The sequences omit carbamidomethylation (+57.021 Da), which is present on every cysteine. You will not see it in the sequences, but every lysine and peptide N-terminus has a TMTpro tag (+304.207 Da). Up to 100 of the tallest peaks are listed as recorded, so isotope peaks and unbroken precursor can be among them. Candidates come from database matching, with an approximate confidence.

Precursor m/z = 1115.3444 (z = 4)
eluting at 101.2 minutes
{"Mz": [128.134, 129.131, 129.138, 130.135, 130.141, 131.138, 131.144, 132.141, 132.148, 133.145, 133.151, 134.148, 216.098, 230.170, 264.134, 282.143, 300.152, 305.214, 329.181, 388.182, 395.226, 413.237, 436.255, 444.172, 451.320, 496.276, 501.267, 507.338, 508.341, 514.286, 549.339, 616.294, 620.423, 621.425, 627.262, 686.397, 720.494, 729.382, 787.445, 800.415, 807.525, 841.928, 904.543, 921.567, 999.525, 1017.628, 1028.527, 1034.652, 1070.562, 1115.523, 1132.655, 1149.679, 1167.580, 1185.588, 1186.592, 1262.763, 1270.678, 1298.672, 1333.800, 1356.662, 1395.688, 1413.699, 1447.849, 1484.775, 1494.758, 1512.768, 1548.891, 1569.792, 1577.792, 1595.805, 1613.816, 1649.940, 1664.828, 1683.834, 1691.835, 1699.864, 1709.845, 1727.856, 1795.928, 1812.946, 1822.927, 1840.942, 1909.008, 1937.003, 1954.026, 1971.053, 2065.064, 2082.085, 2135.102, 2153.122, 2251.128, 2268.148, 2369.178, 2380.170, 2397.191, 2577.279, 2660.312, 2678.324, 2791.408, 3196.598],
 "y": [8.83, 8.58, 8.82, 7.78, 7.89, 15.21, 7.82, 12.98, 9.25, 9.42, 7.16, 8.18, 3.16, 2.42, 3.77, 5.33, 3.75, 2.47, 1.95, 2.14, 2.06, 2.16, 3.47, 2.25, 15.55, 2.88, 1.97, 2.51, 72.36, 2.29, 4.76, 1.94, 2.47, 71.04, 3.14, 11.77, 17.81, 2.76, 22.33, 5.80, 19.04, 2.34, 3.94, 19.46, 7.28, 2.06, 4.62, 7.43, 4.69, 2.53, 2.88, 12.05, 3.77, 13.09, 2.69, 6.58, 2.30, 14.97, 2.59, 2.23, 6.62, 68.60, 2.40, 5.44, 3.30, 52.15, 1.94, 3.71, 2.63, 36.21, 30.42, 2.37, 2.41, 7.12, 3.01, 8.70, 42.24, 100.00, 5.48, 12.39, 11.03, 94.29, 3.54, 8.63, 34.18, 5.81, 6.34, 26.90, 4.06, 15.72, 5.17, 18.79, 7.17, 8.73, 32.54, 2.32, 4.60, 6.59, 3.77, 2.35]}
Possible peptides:
#1 MIHTPDADLDVTNILQADEPTTLTTNALDLNSVLGK 0.99
Modifications: only the fixed ones
Formula: C181[13C]14H323N45[15N]4O66S
Intensity explained: 92%
Bonds covered: 31 of 35
Protein match: Aminoacyl tRNA synthase complex-interacting multifunctional protein 2 (Aimp2, Q32PX2)
Protein positions: 79-114
Taxon: Rattus norvegicus
Peak assignments: reporter ion = 128.13, reporter ion = 129.13, reporter ion = 129.14, reporter ion = 130.14, reporter ion = 130.14, reporter ion = 131.14, reporter ion = 131.14, reporter ion = 132.14, reporter ion = 132.15, reporter ion = 133.15, reporter ion = 133.15, reporter ion = 134.15, internal TN = 216.10, cleaved tag = 305.21, internal TNI = 329.18, internal TTNA = 388.18, internal PTTL = 413.24, b1 = 436.26, internal QADE = 444.17, y1 = 451.32, y2 = 508.34, internal PTTLT = 514.29, b2 = 549.34, y3 = 621.43, internal PDADLD = 627.26, b3 = 686.40, y4 = 720.49, b4 = 787.45, y5 = 807.53, y6-NH3 = 904.54, y6 = 921.57, b6 = 999.53, y7-NH3 = 1017.63, y7 = 1034.65, b7 = 1070.56, y8-NH3 = 1132.66, y8 = 1149.68, b8-H2O = 1167.58, b8 = 1185.59, b8 13C = 1186.59, y9 = 1262.76, a9 = 1270.68, b9 = 1298.67, y10 = 1333.80, b10-H2O = 1395.69, b10 = 1413.70, y11 = 1447.85, a11 = 1484.78, b11-H2O = 1494.76, b11 = 1512.77, y12 = 1548.89, b12-H2O = 1595.81, b12 = 1613.82, y13 = 1649.94, a13 = 1699.86, b13-H2O = 1709.85, b13 = 1727.86, a14 = 1812.95, b14-H2O = 1822.93, b14 = 1840.94, b15-NH3 = 1937.00, b15 = 1954.03, b16-NH3 = 2065.06, b16 = 2082.09, b17-H2O = 2135.10, b17 = 2153.12, b18-NH3 = 2251.13, b18 = 2268.15, b19-NH3 = 2380.17, b19 = 2397.19, b21-H2O = 2577.28, b22-H2O = 2678.32, b23-H2O = 2791.41, b27 = 3196.60

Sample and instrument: Species of origin: Rattus norvegicus. Experimental condition: material: hippocampus; time: aged (70 weeks old at start); tmt mix: ethanol gavage and water gavage rats; fraction: 3. Protease: trypsin. The instrument was Q Exactive HF.